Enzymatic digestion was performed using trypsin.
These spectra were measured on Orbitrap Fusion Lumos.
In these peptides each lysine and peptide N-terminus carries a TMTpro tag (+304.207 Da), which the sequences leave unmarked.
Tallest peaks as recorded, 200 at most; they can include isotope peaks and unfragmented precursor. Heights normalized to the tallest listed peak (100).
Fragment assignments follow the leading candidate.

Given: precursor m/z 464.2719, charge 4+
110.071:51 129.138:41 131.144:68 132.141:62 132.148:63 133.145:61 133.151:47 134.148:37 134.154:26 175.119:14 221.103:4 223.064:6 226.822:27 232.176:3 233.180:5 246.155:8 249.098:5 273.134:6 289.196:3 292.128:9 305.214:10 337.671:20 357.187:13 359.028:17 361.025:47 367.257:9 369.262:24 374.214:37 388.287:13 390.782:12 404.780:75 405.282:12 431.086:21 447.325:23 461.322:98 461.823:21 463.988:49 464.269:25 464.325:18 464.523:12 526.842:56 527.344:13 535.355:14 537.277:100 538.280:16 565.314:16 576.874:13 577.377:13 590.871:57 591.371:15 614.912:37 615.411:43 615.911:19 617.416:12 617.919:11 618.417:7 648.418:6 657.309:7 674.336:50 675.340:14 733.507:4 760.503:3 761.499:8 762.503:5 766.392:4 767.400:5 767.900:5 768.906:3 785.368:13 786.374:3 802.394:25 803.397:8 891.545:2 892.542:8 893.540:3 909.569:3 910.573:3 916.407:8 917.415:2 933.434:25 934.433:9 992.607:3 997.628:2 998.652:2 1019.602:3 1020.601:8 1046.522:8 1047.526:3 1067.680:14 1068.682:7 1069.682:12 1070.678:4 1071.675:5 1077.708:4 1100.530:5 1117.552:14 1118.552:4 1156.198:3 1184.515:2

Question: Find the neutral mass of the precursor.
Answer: 1853.058 Da, obtained as 4 × (m/z − 1.00728).

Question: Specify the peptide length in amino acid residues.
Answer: 10 residues in total.

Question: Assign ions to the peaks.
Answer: 175.119 (y1); 246.155 (y2); 374.214 (y3); 537.277 (y4); 674.336 (y5); 337.671 (y5^2+); 802.394 (y6); 933.434 (y7); 1046.522 (y8); 1117.552 (y9); 369.262 (b1^2+); 404.780 (b2^2+); 461.322 (b3^2+); 526.842 (b4^2+); 590.871 (b5^2+); 357.187 (y3-NH3); 657.309 (y5-NH3); 785.368 (y6-NH3); 916.407 (y7-NH3); 1100.530 (y9-NH3); 464.269 (parent^4+); 292.128 (internal YQ); 110.071 (immonium H); 305.214 (cleaved tag); 129.138 (tag reporter); 131.144 (tag reporter); 132.141 (tag reporter); 132.148 (tag reporter); 133.145 (tag reporter); 133.151 (tag reporter); 134.148 (tag reporter); 134.154 (tag reporter); 405.282 (b2^2+ 13C); 461.823 (b3^2+ 13C); 464.523 (parent^4+ 13C); 527.344 (b4^2+ 13C); 538.280 (y4 13C); 591.371 (b5^2+ 13C); 675.340 (y5 13C); 786.374 (y6-NH3 13C); 803.397 (y6 13C); 917.415 (y7-NH3 13C); 934.433 (y7 13C); 1047.526 (y8 13C); 1118.552 (y9 13C)

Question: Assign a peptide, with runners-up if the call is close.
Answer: KAIMQHYQAR
Confidence: 0.99
Lower-ranked matches: none found

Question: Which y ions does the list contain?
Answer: y1, y2, y3, y4, y5, y6, y7, y8 and y9.